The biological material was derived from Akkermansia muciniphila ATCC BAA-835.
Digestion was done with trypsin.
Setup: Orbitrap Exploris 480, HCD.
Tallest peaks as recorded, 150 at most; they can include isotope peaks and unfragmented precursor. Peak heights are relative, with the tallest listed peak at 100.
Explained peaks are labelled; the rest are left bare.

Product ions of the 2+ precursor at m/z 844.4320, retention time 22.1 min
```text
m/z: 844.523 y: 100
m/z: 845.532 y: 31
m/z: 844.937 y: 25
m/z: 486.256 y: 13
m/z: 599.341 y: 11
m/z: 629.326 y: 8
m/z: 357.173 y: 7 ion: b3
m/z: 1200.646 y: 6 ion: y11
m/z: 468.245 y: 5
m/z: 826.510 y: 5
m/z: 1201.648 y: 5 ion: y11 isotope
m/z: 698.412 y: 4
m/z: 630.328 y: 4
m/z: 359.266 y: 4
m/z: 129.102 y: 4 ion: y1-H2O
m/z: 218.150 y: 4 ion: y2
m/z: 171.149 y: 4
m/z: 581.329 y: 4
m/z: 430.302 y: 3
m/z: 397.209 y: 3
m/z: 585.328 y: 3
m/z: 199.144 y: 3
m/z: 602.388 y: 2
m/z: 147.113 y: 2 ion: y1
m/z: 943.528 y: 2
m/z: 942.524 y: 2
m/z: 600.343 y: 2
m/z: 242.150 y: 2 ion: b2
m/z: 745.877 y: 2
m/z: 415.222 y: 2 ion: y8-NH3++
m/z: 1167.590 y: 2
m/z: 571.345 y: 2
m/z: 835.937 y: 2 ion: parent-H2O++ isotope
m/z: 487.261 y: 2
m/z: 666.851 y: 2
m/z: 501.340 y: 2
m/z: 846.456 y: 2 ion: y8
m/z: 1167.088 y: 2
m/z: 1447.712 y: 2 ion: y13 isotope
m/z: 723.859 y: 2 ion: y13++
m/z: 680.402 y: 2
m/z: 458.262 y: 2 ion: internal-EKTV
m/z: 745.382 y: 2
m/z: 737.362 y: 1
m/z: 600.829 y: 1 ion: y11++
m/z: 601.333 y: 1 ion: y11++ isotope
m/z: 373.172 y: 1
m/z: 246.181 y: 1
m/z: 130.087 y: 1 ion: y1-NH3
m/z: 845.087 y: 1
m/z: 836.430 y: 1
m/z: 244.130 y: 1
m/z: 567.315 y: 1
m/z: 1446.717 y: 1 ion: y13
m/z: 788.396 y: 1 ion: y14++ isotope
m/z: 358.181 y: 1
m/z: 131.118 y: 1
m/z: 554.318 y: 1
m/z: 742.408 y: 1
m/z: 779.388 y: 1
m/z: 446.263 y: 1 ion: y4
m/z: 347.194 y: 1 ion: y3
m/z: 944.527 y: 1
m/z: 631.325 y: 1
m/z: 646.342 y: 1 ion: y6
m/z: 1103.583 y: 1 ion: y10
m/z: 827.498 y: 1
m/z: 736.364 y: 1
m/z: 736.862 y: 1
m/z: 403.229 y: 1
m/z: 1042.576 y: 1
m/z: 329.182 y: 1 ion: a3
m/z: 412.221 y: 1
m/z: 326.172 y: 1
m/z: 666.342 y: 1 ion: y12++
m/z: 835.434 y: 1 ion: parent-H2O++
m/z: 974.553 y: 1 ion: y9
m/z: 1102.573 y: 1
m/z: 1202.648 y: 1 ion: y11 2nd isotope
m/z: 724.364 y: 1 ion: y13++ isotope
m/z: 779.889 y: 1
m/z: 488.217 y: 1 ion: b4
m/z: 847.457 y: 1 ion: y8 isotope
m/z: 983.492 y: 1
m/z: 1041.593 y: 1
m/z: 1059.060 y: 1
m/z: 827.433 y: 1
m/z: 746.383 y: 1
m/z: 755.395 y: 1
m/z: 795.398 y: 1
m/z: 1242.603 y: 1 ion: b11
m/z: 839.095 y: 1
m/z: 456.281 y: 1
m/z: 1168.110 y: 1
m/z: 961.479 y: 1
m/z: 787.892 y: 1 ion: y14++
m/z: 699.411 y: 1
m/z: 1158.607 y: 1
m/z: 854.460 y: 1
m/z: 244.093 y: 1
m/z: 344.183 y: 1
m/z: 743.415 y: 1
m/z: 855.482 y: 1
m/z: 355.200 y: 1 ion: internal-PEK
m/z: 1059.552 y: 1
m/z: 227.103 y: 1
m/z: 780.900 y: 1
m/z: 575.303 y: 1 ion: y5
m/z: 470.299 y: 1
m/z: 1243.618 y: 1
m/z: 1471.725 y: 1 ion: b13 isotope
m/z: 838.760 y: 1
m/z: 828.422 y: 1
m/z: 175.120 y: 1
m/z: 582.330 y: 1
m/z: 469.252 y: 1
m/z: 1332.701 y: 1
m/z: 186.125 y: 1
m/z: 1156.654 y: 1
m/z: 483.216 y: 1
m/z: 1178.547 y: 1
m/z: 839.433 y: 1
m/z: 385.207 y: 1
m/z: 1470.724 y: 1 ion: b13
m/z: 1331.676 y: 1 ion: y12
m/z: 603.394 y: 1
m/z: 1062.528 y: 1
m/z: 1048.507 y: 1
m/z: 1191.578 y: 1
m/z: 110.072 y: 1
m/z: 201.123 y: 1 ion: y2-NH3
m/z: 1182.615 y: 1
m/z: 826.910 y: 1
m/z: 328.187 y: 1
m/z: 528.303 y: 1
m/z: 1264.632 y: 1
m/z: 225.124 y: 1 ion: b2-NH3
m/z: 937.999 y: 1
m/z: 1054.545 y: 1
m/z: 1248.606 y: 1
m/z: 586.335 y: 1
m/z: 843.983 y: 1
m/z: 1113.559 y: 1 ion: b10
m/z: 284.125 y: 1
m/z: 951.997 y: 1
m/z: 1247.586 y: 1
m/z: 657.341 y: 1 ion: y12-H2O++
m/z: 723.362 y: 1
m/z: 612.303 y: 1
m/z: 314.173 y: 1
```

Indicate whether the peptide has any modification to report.
No modifications to list.

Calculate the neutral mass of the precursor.
1686.849 Da, found by subtracting 1.00728 from the m/z and multiplying the difference by 2.

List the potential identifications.
LQDMPEKTVAEVEAK 0.99
Looks chimeric with: VVESPYRTEEGKNVSLIPEGAQK/3 at m/z 844.11, with 199.14 [b2], 328.19 [b3], 403.23 [y4], 629.33 [y6], 742.41 [y7], 942.52 [y9], 1041.59 [y10], 1247.59 [b11]